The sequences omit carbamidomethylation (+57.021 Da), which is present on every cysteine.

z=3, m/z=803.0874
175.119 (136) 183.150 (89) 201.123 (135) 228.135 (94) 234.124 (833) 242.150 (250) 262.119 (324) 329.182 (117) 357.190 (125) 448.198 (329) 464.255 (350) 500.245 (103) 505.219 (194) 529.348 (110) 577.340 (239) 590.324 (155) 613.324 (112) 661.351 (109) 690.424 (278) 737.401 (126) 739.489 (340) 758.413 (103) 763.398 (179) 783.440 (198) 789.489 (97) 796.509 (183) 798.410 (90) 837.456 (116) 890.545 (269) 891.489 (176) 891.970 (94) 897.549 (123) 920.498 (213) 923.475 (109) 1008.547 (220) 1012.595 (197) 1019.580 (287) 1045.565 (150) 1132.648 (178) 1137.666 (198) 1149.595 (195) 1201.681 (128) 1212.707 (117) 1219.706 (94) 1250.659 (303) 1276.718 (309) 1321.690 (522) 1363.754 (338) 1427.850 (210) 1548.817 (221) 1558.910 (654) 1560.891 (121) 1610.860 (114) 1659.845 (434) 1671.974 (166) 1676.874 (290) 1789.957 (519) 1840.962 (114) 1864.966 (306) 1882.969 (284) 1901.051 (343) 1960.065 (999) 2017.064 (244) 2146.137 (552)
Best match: NFWGLIQNLATTQHGLLSHEK
Match probability: 99%
Not ruled out: none in contention
Modifications: none; Elemental formula: C109H167N31O31; Theoretical neutral mass: 2406.2444 Da; Precursor mass error: -1.7 ppm; Matched intensity: 46%; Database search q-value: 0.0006; Source protein: S100 calcium binding protein V2 (s100v2, A3KNW4); Location: 71-91; Order not shown by the fragments: N1-F2, N8-L9, T12-Q13, G15-L16, S18-K21
Ions assigned:
| m/z | ion |
|---|---|
| 201.12 | int. LS |
| 228.14 | int. NL |
| 234.12 | a2+ |
| 242.15 | int. IQ |
| 262.12 | b2+ |
| 357.19 | int. WGL |
| 448.20 | b3+ |
| 500.25 | y4+ |
| 505.22 | b4+ |
| 613.32 | y5+ |
| 661.35 | y12++ |
| 783.44 | y7+ |
| 920.50 | y8+ |
| 1149.60 | y10+ |
| 1250.66 | y11+ |
| 1321.69 | y12+ |
| 1548.82 | y14+ |
| 1659.85 | y15-NH3+ |
| 1676.87 | y15+ |
| 1789.96 | y16+ |
| 1960.07 | y18+ |
| 2146.14 | y19+ |

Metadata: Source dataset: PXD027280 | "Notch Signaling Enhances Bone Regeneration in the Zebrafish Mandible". Origin (species): Danio rerio. Conditions of this sample: material: regenerating mandible tissue. Protease used: trypsin. Run on Q Exactive HF. Charge deconvolution was applied to those fragments whose charge was readable.